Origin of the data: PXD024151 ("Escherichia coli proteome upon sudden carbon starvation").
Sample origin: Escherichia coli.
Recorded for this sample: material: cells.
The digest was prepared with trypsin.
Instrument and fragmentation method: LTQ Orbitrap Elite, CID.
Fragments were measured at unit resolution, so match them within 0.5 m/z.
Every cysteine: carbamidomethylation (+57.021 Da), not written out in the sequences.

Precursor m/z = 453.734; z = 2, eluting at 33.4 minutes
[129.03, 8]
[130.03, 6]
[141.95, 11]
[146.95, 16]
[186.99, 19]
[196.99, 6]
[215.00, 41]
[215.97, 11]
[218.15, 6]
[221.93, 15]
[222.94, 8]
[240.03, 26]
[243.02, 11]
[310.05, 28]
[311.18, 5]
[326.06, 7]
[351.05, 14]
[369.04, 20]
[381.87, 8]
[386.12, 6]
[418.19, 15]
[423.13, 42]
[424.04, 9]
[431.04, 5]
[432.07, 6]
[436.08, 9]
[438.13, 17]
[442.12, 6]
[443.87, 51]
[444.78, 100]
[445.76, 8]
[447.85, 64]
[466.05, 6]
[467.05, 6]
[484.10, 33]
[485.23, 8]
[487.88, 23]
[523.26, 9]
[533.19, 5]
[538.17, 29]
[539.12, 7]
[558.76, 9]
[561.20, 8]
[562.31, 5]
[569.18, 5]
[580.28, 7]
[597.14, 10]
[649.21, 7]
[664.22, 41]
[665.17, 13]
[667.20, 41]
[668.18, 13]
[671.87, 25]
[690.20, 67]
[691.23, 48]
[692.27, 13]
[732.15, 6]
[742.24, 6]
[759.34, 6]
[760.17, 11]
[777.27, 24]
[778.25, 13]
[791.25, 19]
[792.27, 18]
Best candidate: [Gln->pyro-Glu]-QKEDLYK (prob. 0.99)
Modified residues: cyclisation to pyroglutamate on the N-terminus; Formula: C41H63N9O14; Monoisotopic mass: 905.4494 Da; Matched intensity: 43%; Cleavages seen: 5 of 6; Order not fixed by the main ion series: Q1-K2
Peak annotations: 129.03 [y_1-H2O]; 146.95 [y_1]; 221.93 [b_2-H2O]; 240.03 [b_2]; 310.05 [y_2]; 351.05 [b_3-H2O]; 369.04 [b_3]; 423.13 [y_3]; 424.04 [y_3 13C]; 444.78 [precursor-H2O^2+]; 466.05 [b_4-H2O]; 467.05 [b_4-NH3]; 484.10 [b_4]; 485.23 [b_4 13C]; 538.17 [y_4]; 539.12 [y_4 13C]; 569.18 [a_5]; 580.28 [b_5-NH3]; 597.14 [b_5]; 649.21 [y_5-H2O]; 667.20 [y_5]; 668.18 [y_5 13C]; 742.24 [b_6-H2O]; 760.17 [b_6]; 777.27 [y_6-H2O]